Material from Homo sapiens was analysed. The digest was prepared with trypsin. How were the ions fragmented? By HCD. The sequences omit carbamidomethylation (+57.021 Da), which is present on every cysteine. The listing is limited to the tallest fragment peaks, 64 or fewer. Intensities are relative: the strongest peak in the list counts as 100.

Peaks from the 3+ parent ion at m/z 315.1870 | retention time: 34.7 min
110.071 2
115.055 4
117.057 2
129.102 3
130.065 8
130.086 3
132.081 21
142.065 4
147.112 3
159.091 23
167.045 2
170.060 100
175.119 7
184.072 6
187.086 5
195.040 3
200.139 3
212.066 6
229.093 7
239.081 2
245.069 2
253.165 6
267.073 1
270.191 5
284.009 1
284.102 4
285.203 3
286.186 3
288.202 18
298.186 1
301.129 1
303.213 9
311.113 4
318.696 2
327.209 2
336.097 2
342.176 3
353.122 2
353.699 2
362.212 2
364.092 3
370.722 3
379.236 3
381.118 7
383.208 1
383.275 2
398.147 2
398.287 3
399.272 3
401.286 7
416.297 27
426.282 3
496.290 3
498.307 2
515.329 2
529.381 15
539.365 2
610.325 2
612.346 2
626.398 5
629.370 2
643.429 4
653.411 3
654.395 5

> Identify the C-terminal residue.
K = lysine.

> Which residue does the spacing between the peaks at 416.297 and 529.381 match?
A residue mass of 113.084, that of leucine or isoleucine (L/I), matches the observed gap of 113.084.

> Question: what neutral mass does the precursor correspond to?
In daltons, 942.539, from (m/z − 1.00728) × 3.

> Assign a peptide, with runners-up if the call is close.
WNNLLRK
ID confidence: very strong, 99%

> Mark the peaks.
416.297 = y3, 159.091 = imm W, 529.381 = y4, 303.213 = y2, 626.398 = y5-17, 284.102 = b2-17, 643.429 = y5, 370.722 = y6-17(2+), 129.102 = y1-18, 399.272 = y3-17, 147.112 = y1, 398.287 = y3-18, 286.186 = y2-17, 379.236 = y6(2+), 285.203 = y2-18, 130.086 = y1-17, 200.139 = y3-17(2+), 342.176 = internal NNL, 398.147 = b3-17, 383.275 = internal LLR, 301.129 = b2

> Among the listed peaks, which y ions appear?
y1, y2, y3, y4, y5 and y6.

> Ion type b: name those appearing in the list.
b2.

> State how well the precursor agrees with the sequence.
A theoretical m/z of 315.1873 puts the error at -0.8 ppm.